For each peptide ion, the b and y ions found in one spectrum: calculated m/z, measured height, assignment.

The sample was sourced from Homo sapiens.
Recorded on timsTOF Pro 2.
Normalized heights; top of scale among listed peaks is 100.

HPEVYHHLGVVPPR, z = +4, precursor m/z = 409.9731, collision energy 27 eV
235.119 / 13 (b2+) | 272.172 / 40 (y2+) | 364.162 / 15 (b3+) | 369.224 / 100 (y3+) | 369.237 / 24 (y7++) | 382.180 / 16 (b6++)
450.709 / 24 (b7++) | 463.230 / 10 (b4+) | 468.293 / 33 (y4+) | 507.251 / 30 (b8++) | 535.762 / 38 (b9++) | 567.361 / 27 (y5+)
585.296 / 27 (b10++) | 624.383 / 11 (y6+) | 626.293 / 24 (b5+) | 637.362 / 21 (y11++) | 737.467 / 12 (y7+) | 763.352 / 50 (b6+)

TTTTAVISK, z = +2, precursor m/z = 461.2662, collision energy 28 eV
203.103 / 12 (b2+) | 234.145 / 23 (y2+) | 304.150 / 14 (b3+) | 347.229 / 61 (y3+) | 446.297 / 33 (y4+) | 476.235 / 10 (b5+)
517.334 / 41 (y5+) | 575.304 / 21 (b6+) | 618.382 / 100 (y6+) | 719.430 / 54 (y7+) | 820.477 / 17 (y8+)

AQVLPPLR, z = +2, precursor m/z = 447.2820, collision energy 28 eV
299.171 / 20 (b3+) | 385.256 / 42 (y3+) | 412.255 / 50 (b4+) | 482.309 / 85 (y4+) | 595.393 / 100 (y5+) | 694.461 / 54 (y6+)

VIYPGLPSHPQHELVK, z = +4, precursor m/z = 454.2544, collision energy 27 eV
246.181 / 85 (y2+) | 473.276 / 34 (b4+) | 488.308 / 18 (y4+) | 494.272 / 83 (y8++) | 530.297 / 17 (b5+) | 586.315 / 100 (y10++)
625.367 / 17 (y5+) | 671.367 / 15 (y12++) | 719.894 / 85 (y13++) | 834.449 / 32 (b15++) | 850.478 / 38 (y7+) | 987.537 / 63 (y8+)
1074.569 / 15 (y9+)

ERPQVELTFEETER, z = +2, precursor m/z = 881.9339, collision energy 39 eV
405.209 / 90 (y3+) | 534.252 / 35 (y4+) | 739.373 / 100 (b6+) | 810.363 / 100 (y6+) | 911.411 / 35 (y7+) | 1229.616 / 84 (b10+)